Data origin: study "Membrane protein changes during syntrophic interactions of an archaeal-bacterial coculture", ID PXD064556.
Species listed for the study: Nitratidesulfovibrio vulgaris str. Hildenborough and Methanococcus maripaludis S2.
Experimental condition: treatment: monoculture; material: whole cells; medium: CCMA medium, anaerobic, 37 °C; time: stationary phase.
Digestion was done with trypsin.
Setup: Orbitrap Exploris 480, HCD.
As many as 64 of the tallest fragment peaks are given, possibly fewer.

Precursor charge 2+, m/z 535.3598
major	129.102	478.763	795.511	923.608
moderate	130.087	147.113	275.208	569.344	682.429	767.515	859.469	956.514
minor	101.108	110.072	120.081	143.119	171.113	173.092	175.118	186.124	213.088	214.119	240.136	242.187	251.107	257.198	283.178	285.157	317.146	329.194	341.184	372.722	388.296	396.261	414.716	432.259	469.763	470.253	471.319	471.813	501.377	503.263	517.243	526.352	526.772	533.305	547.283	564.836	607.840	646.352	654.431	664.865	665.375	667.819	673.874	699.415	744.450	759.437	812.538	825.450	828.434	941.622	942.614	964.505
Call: ILRGELLKK
Chance of being right: 95%
PTMs: none; Formula: C49H92N14O12; Share of listed intensity explained: 58%; Cleavages seen: 4 of 8; Precursor neutral mass: 1068.705 Da; Residues the ladder does not order: I1-E5
Matched peaks:
101.108,immonium K
129.102,y1-H2O
130.087,y1-NH3
147.113,y1
257.198,y2-H2O
275.208,y2
388.296,y3
501.377,y4
526.352,prec-H2O 2+
569.344,b5
654.431,a6
682.429,b6
767.515,a7
795.511,b7
923.608,b8